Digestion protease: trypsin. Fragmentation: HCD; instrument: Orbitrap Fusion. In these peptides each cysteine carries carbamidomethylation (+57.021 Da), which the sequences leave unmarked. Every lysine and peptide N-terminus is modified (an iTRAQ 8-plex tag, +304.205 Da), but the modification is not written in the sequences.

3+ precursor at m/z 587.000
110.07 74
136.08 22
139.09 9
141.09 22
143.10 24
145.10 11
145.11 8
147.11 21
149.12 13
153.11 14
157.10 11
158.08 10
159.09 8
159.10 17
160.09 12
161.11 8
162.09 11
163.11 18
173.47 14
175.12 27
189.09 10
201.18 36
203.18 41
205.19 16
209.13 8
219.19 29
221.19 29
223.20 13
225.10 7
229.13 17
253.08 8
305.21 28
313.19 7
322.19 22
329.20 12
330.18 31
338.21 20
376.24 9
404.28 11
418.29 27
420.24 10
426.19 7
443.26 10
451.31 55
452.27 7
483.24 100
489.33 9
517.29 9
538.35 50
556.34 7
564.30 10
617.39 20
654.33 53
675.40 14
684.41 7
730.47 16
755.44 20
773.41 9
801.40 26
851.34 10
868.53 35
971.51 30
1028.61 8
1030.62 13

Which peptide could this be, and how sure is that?
FSDFLGLHSK - firm

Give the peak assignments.
imm H 110.07
y3-H2O^2+ 329.20
y3^2+ 338.21
y1 451.31
b1 452.27
y2 538.35
b3 654.33
y3 675.40
a4 773.41
b4 801.40
b6 971.51

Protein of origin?
Sorting nexin-2 (SNX2, A0A8D0I0X0), residues 186 to 195; the same sequence is also encoded elsewhere (other genes: 5).

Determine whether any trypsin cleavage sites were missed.
Count: 0.

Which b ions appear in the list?
b1, b3, b4 and b6.

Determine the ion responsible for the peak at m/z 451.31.
Ion y1 is the peak at m/z 451.31: the last residue (K), charge 1+.